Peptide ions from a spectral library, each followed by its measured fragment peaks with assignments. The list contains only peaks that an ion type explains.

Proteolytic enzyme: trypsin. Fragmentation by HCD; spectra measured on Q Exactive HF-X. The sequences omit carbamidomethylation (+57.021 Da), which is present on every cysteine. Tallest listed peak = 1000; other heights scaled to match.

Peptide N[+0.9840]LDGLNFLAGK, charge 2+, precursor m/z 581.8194
Masse 120.083 Int. 79 immonium F
Masse 129.104 Int. 103 y1-H2O
Masse 130.088 Int. 23 y1-NH3
Masse 143.120 Int. 18 internal GL-CO
Masse 147.115 Int. 50 y1
Masse 171.116 Int. 15 internal GL
Masse 186.126 Int. 32 y2-H2O
Masse 201.126 Int. 1000 a2
Masse 204.137 Int. 147 y2
Masse 229.122 Int. 223 b2
Masse 233.169 Int. 31 internal FL-CO
Masse 258.149 Int. 20 y3-NH3
Masse 261.163 Int. 60 internal FL
Masse 262.124 Int. 25 internal NF
Masse 275.175 Int. 189 y3
Masse 285.161 Int. 16 internal GLN
Masse 286.144 Int. 20 internal LDG
Masse 344.150 Int. 100 b3
Masse 375.206 Int. 33 internal LNF
Masse 388.262 Int. 91 y4
Masse 401.175 Int. 27 b4
Masse 432.231 Int. 22 internal GLNF
Masse 535.333 Int. 76 y5
Masse 632.355 Int. 26 y6-NH3
Masse 649.376 Int. 150 y6
Masse 762.463 Int. 46 y7
Masse 819.485 Int. 197 y8
Masse 916.500 Int. 30 y9-H2O
Masse 934.512 Int. 407 y9
Masse 1047.598 Int. 22 y10
Estimated confidence: 99%

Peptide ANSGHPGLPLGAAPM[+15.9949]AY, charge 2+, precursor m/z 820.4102
Masse 136.078 Int. 22 immonium Y
Masse 182.084 Int. 27 y1
Masse 217.103 Int. 35 internal PM[+15.9949]-CO
Masse 219.083 Int. 36 internal M[+15.9949]A
Masse 245.099 Int. 671 internal PM[+15.9949]
Masse 253.120 Int. 38 y2
Masse 268.169 Int. 22 internal PGL
Masse 316.137 Int. 357 internal APM[+15.9949]
Masse 339.207 Int. 27 internal PLGA
Masse 387.174 Int. 42 internal AAPM[+15.9949]
Masse 400.159 Int. 83 y3
Masse 410.246 Int. 44 internal PLGAA
Masse 433.214 Int. 167 y4-CH4SO
Masse 439.211 Int. 50 a5
Masse 467.206 Int. 161 b5
Masse 479.201 Int. 21 y4-H2O
Masse 497.213 Int. 1000 y4
Masse 504.254 Int. 27 y5-CH4SO
Masse 528.276 Int. 29 b12-NH3^2
Masse 536.788 Int. 49 b12^2
Masse 563.797 Int. 24 b13-NH3^2
Masse 568.252 Int. 104 y5
Masse 572.307 Int. 42 b13^2
Masse 620.834 Int. 34 b14^2
Masse 694.355 Int. 40 b15^2
Masse 706.374 Int. 76 a8
Masse 729.871 Int. 24 b16^2
Masse 734.368 Int. 311 b8
Masse 788.405 Int. 42 p-CH4SO^2
Masse 906.453 Int. 46 y9
Masse 944.508 Int. 75 b10
Masse 1001.530 Int. 48 b11
Masse 1044.572 Int. 39 a12
Masse 1054.557 Int. 62 b12-H2O
Masse 1072.567 Int. 227 b12
Masse 1115.610 Int. 135 a13
Masse 1126.581 Int. 21 b13-NH3
Masse 1143.606 Int. 766 b13
Estimated confidence: 99%

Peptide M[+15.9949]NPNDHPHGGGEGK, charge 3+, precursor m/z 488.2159
Masse 110.074 Int. 104 immonium H
Masse 129.104 Int. 210 y1-H2O
Masse 130.089 Int. 58 y1-NH3
Masse 147.115 Int. 82 y1
Masse 198.091 Int. 161 b2-CH4SO
Masse 204.138 Int. 361 y2
Masse 235.123 Int. 62 internal HP
Masse 245.063 Int. 173 b2-NH3
Masse 262.090 Int. 287 b2
Masse 321.159 Int. 120 y7^2
Masse 327.136 Int. 151 internal PND
Masse 360.676 Int. 56 y8-H2O^2
Masse 369.686 Int. 194 y8^2
Masse 401.189 Int. 71 y12^3
Masse 401.521 Int. 82 y12^3 iso1
Masse 429.212 Int. 84 y5-H2O
Masse 438.218 Int. 110 y9^2
Masse 447.224 Int. 61 y5
Masse 464.193 Int. 147 internal PNDH
Masse 466.883 Int. 95 p-CH4SO^3
Masse 482.544 Int. 104 p-NH3^3
Masse 504.248 Int. 272 y6
Masse 552.752 Int. 69 y11^2
Masse 592.272 Int. 115 y12-H2O^2
Masse 601.281 Int. 1000 y12^2
Masse 641.303 Int. 84 y7
Masse 658.301 Int. 52 y13^2
Masse 738.355 Int. 291 y8
Masse 998.418 Int. 75 b9-H2O
Estimated confidence: 99%

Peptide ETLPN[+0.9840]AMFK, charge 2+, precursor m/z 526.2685
Masse 102.057 Int. 197 a1
Masse 120.083 Int. 151 immonium F
Masse 129.104 Int. 274 y1-H2O
Masse 130.088 Int. 122 y1-NH3
Masse 147.115 Int. 211 y1
Masse 187.147 Int. 60 internal TL-CO
Masse 197.131 Int. 386 internal TL-H2O
Masse 203.105 Int. 119 a2
Masse 213.090 Int. 553 b2-H2O
Masse 215.142 Int. 252 internal TL
Masse 231.101 Int. 196 b2
Masse 284.129 Int. 135 internal PN[+0.9840]A
Masse 294.186 Int. 129 y2
Masse 326.176 Int. 130 b3-H2O
Masse 354.678 Int. 629 y6^2
Masse 415.169 Int. 90 internal PN[+0.9840]AM
Masse 425.228 Int. 123 y3
Masse 496.266 Int. 226 y4
Masse 611.294 Int. 346 y5
Masse 708.348 Int. 1000 y6
Masse 821.431 Int. 68 y7
Estimated confidence: 99%